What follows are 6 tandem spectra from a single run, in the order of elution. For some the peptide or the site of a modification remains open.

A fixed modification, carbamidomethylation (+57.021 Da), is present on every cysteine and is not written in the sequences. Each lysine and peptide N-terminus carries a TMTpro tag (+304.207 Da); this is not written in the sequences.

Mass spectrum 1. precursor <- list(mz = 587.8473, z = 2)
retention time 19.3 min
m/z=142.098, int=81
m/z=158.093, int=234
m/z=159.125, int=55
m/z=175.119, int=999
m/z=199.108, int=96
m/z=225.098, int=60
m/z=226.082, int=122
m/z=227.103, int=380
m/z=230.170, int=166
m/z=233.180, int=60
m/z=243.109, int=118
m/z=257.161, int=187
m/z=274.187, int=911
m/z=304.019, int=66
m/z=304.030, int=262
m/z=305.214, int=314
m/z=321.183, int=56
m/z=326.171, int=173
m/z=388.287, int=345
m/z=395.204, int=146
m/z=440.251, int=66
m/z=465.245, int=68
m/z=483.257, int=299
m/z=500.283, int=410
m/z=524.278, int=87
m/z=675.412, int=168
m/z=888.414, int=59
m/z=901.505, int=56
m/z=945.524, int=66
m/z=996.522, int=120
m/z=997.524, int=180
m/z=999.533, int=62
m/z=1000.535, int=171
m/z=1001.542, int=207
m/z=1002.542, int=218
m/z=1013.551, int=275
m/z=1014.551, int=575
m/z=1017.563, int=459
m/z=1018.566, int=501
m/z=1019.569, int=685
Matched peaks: no assignments
Proposed sequence: no peptide assigned

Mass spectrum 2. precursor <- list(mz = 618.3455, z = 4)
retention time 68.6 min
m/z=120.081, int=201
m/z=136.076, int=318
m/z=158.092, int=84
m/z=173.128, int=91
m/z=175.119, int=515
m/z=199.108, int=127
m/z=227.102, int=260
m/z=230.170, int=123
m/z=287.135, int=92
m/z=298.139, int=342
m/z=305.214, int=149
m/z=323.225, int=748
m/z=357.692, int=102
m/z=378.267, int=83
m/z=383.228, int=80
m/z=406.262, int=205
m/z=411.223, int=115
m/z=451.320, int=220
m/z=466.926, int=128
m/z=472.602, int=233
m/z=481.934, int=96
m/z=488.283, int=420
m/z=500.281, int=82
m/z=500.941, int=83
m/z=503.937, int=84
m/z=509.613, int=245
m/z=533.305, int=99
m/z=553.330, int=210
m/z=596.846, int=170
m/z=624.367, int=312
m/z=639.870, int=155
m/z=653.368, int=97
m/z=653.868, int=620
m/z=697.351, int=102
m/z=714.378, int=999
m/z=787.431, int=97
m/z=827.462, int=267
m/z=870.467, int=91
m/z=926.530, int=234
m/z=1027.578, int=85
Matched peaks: no assignments
Proposed sequence: unassigned

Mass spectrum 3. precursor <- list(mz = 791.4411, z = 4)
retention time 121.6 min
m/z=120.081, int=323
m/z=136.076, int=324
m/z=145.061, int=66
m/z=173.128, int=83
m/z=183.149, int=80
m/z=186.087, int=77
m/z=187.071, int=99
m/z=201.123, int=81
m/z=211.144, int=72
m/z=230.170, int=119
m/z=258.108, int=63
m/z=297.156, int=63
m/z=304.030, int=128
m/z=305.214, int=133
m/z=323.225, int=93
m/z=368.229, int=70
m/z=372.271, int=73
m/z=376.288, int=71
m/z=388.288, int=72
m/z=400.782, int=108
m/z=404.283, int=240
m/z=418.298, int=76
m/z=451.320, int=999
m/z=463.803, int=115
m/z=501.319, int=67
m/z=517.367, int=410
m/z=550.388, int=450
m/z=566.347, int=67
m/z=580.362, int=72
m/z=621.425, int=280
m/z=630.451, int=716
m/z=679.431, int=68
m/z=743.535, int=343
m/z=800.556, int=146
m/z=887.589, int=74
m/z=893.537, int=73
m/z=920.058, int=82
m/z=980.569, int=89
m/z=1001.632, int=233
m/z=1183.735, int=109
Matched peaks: no assignments
Proposed sequence: unassigned

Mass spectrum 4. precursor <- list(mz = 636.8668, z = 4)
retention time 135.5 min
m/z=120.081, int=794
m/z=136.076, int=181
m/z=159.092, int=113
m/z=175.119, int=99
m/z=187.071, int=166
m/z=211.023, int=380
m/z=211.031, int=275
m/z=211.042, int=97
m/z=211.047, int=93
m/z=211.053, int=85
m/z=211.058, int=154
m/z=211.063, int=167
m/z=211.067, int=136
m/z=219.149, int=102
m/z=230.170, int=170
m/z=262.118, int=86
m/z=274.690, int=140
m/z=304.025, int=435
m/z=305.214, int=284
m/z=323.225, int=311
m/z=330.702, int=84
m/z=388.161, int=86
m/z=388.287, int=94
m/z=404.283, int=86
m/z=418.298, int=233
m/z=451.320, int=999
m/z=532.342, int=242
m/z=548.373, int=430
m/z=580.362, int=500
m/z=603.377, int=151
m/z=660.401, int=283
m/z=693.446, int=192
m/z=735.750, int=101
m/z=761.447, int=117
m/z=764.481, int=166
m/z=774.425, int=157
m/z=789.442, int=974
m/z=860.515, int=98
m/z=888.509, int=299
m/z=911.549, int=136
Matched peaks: no assignments
Proposed sequence: unassigned

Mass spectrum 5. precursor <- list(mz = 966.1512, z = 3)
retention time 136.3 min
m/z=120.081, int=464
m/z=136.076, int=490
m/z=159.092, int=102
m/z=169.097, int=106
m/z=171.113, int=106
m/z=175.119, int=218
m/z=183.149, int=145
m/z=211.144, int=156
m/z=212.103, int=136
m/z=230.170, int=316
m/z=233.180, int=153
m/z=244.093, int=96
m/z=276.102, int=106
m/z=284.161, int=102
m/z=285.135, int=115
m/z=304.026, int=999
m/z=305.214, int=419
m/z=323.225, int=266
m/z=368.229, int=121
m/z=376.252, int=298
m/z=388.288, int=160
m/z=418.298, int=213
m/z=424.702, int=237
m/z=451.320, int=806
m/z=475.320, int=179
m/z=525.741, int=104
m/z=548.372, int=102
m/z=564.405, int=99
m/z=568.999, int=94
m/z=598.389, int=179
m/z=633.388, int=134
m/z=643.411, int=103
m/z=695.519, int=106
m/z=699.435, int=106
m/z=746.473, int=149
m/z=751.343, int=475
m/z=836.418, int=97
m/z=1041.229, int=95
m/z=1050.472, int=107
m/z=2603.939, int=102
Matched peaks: no assignments
Proposed sequence: unknown

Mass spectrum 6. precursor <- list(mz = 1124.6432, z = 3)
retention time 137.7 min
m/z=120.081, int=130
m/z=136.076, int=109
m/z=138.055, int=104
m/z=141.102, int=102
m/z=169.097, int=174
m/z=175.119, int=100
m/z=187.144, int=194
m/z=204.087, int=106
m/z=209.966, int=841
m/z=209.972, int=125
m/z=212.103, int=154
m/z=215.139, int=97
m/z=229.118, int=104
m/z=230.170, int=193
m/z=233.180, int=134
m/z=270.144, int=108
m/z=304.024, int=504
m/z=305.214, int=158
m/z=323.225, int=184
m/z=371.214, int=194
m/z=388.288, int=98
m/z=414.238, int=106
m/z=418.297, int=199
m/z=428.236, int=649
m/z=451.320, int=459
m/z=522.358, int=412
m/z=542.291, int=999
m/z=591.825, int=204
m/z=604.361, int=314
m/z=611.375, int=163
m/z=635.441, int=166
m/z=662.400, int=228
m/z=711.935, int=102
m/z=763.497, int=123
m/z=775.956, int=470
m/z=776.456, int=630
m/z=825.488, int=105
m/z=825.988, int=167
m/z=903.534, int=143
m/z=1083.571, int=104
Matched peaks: no assignments
Proposed sequence: no peptide assigned

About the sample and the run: The sample originates from Rattus norvegicus. Conditions of this sample: strain: Wistar (RjHan:WI), male; material: liver; fraction: 2. Protease for the digest: trypsin. Recorded with HCD fragmentation (instrument: Q Exactive HF).